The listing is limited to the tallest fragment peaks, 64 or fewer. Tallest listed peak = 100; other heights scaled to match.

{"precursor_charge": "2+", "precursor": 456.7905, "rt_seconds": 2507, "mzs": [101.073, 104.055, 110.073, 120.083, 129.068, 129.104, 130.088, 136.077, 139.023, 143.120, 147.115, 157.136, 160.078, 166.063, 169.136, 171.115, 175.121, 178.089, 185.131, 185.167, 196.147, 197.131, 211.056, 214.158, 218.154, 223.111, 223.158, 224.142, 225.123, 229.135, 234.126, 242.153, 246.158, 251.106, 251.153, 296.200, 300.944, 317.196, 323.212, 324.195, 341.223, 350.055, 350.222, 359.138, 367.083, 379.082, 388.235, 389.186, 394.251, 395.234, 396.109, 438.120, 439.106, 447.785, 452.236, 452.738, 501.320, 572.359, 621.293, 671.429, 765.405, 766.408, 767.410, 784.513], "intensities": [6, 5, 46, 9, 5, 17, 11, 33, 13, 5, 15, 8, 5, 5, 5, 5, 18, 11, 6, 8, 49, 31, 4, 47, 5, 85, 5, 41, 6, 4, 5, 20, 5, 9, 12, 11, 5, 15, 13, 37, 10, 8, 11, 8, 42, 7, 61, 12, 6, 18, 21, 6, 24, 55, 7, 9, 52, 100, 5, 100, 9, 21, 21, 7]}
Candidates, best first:
1. QLVALAAAR (confident)
Molecular formula: C40H73N13O11 | Theoretical neutral mass: 911.5553 Da | Bond coverage: 8 of 8 | Measured neutral mass: 911.566 Da | Order not fixed by the main ion series: none
Fragment matches: y1+ = 175.121 | y2+ = 246.158 | y3+ = 317.196 | y4+ = 388.235 | y5+ = 501.320 | y6+ = 572.359 | y7+ = 671.429 | y8+ = 784.513 | b2+ = 242.153 | b3+ = 341.223 | y2-NH3+ = 229.135 | b2-H2O+ = 224.142 | b3-H2O+ = 323.212 | b3-NH3+ = 324.195 | b4-H2O+ = 394.251 | b4-NH3+ = 395.234 | a1+ = 101.073 | a2+ = 214.158 | prec-H2O++ = 447.785 | int(VA-CO) = 143.120 | int(AL-CO) = 157.136 | int(VA) = 171.115 | int(AL) = 185.131

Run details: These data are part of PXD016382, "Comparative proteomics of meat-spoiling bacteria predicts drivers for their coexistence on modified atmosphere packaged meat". Experimental condition: material: bacterial cells; medium: meat simulation medium; time: exponential growth phase. Proteins were proteolysed with trypsin. Mass spectrometer: Q Exactive HF-X. Fragmentation method: HCD.